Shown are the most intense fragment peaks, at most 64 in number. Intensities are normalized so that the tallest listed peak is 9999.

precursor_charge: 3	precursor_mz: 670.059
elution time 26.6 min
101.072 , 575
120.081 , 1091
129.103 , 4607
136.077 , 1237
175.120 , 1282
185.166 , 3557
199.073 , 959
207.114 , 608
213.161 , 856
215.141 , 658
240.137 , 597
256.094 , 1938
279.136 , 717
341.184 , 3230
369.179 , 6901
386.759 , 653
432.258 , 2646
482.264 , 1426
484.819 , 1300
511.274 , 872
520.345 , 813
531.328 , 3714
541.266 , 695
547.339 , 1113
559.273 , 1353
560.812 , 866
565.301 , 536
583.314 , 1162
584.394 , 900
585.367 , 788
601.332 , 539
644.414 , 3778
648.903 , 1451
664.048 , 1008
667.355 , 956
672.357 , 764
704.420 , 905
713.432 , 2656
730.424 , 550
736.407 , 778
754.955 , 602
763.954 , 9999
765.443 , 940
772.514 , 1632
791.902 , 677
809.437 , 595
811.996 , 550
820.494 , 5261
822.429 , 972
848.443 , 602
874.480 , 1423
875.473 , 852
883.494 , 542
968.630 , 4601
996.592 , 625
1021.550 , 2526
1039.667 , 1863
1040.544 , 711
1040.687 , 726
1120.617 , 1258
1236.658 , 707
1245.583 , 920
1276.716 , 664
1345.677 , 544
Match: TN(-nh3)GLLTEEKAPVKLVTVGR, likely, 70%; else other, long shot, 30%
What each peak is: y1 (175.120), y4 (432.258), y5 (531.328), y6 (644.414), y7 (772.514), y7++ (386.759), y9 (968.630), y9++ (484.819), y10 (1039.667), y10++ (520.345), y11++ (584.394), y12++ (648.903), y13++ (713.432), y14++ (763.954), y15++ (820.494), b2 (199.073), b3 (256.094), b4 (369.179), b5 (482.264), b6 (583.314), b10 (1040.544), b12 (1236.658), y13-H2O++ (704.420), y14-H2O++ (754.955), b6-H2O (565.301), b14-H2O++ (730.424), a4 (341.184), prec-H2O+++ (664.048), internal LV-CO (185.166), internal LV (213.161), internal LT (215.141)

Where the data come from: Taxonomy: Acididesulfobacillus acetoxydans. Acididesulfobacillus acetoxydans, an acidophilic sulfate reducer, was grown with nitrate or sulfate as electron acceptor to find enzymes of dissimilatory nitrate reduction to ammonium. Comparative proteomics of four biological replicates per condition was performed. Conditions of this sample: strain: DSM 29876; material: cells; medium: anoxic basal medium with glycerol and yeast extract; time: mid-exponential phase; treatment: sulfate as electron acceptor (20 mM sulfate). Proteins were subjected to digestion with trypsin. Spectra were acquired by HCD fragmentation; the instrument was Orbitrap Exploris 480.